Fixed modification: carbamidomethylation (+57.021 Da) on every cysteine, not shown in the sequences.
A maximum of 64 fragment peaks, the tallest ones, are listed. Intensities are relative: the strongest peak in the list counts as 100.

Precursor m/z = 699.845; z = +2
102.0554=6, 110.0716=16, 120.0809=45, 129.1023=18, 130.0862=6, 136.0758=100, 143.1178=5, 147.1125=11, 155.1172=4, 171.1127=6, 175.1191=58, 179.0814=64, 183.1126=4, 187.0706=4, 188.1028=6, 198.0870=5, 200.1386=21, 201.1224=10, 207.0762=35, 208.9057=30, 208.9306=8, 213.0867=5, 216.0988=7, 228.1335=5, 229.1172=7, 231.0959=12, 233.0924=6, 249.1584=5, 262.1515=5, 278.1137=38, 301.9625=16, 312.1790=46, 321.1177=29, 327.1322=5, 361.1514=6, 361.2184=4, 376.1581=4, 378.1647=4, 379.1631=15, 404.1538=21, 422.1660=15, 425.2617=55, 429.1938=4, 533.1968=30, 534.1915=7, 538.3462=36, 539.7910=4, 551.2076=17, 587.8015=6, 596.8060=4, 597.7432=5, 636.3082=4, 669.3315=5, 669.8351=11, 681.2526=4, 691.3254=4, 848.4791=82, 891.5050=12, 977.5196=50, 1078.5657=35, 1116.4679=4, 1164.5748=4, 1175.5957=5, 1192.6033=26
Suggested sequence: [+43.0058]-YNTEFYILHR - 90%
Calculated monoisotopic mass: 1397.6728 Da
Matched intensity: 74%
Observed mass: 1397.675 Da
Order not fixed by the main ion series: F5-Y6
Peak identities:
mz,ion
136.08,immonium Y
848.48,y6
179.08,a1
175.12,y1
425.26,y3
977.52,y7
312.18,y2
120.08,immonium F
538.35,y4
1078.57,y8
207.08,b1
533.20,b4-18
321.12,b2
1192.60,y9
404.15,b3-18
551.21,b4
110.07,immonium H
422.17,b3
231.10,int. TE
216.10,int. NT
587.80,y9-18^2
102.06,immonium E
188.10,int. NT-28
198.09,int. NT-18
1175.60,y9-17
213.09,int. TE-18
378.16,int. TEF
691.33,p-17^2
539.79,y8^2
596.81,y9^2
681.25,b5-17

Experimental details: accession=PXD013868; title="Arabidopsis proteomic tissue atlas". The sample is from Arabidopsis thaliana. Conditions of this sample: strain: Columbia-0; genotype: wild type. Protein digestion was performed with trypsin. Instrument: Q Exactive HF; fragmentation: HCD.